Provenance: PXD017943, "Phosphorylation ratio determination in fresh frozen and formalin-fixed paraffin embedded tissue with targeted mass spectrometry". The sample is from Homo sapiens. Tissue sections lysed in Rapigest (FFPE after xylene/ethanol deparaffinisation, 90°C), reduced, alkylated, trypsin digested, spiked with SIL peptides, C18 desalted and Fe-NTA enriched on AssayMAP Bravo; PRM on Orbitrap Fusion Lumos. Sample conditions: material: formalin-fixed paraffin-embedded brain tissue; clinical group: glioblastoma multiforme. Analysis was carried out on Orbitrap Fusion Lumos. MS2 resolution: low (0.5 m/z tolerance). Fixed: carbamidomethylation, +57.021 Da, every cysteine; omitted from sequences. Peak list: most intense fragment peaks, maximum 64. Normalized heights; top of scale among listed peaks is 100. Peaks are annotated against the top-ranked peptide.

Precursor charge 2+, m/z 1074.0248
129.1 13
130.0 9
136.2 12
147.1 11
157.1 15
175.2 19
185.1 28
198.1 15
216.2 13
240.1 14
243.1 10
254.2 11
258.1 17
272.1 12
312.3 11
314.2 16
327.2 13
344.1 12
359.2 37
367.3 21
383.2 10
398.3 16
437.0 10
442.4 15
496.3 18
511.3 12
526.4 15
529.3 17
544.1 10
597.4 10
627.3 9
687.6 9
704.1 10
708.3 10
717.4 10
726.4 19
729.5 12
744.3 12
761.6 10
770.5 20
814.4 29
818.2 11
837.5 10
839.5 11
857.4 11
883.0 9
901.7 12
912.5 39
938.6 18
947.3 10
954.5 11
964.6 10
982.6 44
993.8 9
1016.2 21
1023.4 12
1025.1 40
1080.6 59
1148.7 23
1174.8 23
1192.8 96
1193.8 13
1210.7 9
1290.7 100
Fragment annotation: 175.2 is y1; 359.2 is y3; 526.4 is y4; 627.3 is y5; 912.5 is y8; 1080.6 is y10; 1290.7 is y12; 185.1 is b2; 314.2 is b3; 442.4 is b4; 744.3 is b7; 857.4 is b8; 954.5 is b9; 717.4 is y7-H3PO4; 814.4 is y8-H3PO4; 982.6 is y10-H3PO4; 1192.8 is y12-H3PO4; 511.3 is b5-H2O; 726.4 is b7-H2O; 839.5 is b8-H2O; 157.1 is a2 or y1-H2O; 529.3 is b5 or y5-H3PO4; 1025.1 is precursor-H3PO4++
What it could be:
1. ALEQSQSLPLPAPTSTS(+79.97)PSR, 90%
Modified residues: phosphorylation on S17 | Molecular formula: C88H148N25O35P | Explained intensity: 56% | Backbone bonds with an ion: 12 of 19 | From protein: Guanine nucleotide exchange factor DBS (MCF2L, O15068) | Taxon: Homo sapiens | Measured neutral mass: 2146.035 Da | Residues the ladder does not order: A1-L2, S5-S7, P11-A12, P13-S15, P18-S19